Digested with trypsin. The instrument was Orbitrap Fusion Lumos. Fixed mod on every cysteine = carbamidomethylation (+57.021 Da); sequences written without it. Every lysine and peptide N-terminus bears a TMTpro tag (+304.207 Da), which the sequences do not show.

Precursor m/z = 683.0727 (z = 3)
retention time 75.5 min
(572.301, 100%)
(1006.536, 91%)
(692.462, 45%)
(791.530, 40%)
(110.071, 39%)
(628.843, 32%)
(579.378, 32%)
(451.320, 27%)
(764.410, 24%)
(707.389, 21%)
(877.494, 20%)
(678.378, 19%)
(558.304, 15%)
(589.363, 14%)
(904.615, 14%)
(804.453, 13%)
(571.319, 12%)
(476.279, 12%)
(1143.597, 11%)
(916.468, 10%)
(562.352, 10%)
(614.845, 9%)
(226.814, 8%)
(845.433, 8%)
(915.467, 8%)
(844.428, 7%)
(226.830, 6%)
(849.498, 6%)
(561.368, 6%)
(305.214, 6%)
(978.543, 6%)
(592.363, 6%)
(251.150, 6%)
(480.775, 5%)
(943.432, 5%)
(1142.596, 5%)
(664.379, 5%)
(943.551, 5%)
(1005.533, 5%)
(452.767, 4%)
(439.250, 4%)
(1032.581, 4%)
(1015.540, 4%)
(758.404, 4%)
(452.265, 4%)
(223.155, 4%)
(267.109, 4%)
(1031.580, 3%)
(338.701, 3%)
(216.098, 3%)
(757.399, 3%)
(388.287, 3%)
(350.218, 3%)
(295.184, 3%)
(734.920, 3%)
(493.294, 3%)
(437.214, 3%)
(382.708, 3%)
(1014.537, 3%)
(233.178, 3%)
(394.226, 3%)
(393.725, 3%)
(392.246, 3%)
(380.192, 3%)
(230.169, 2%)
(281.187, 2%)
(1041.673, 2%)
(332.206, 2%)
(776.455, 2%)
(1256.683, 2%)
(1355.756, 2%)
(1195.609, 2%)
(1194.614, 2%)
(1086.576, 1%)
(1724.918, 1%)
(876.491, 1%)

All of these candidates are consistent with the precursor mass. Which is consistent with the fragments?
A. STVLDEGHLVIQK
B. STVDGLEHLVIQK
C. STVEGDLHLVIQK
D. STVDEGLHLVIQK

The answer is STVDGLEHLVIQK, option B.

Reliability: confident, 99%
Matched peaks: {"immonium H": 110.071, "internal HL-28": 223.155, "internal HL": 251.150, "internal EH": 267.109, "tag ion": 305.214, "internal HLV": 350.218, "internal LEH": 380.192, "b(1)": 392.246, "internal GLEH": 437.214, "y(1)": 451.320, "b(2)": 493.294, "y(2)-18": 561.368, "y(2)-17": 562.352, "b(8)^2": 572.301, "y(2)": 579.378, "b(3)": 592.363, "b(9)^2": 628.843, "b(10)^2": 678.378, "y(3)": 692.462, "b(4)": 707.389, "b(11)^2": 734.920, "b(5)": 764.410, "y(4)": 791.530, "a(6)": 849.498, "b(6)": 877.494, "y(5)": 904.615, "a(7)": 978.543, "b(7)": 1006.536, "y(6)": 1041.673, "b(8)": 1143.597, "b(9)": 1256.683, "b(10)": 1355.756}
Probably mixed in: NGISQVGAVASWPIADR [z=3] - b(2) 476.279, y(5) 571.319, b(3) 589.363, y(6) 757.399, b(5) 804.453, y(7) 844.428, y(8) 915.467, y(9) 1014.537, b(8) 1031.580, y(11) 1142.596